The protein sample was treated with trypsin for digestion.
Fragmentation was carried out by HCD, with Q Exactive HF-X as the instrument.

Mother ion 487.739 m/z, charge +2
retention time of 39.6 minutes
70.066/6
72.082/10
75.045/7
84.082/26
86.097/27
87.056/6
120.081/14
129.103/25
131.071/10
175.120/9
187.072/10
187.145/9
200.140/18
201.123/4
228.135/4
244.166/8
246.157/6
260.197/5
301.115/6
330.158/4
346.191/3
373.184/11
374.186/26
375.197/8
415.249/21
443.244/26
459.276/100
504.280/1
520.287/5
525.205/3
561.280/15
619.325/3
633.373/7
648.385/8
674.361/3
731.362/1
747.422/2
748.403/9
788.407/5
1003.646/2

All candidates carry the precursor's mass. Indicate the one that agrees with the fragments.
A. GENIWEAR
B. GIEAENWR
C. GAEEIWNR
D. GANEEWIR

GENIWEAR, choice A. Match counts for b and y ions: 8 for A, 1 for B, 1 for C and 1 for D.

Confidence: secure
Fragment matches: 86.097 [L/I immonium] | 87.056 [N immonium] | 175.120 [y1] | 187.072 [b2] | 246.157 [y2] | 301.115 [b3] | 375.197 [y3] | 561.280 [y4] | 674.361 [y5] | 788.407 [y6]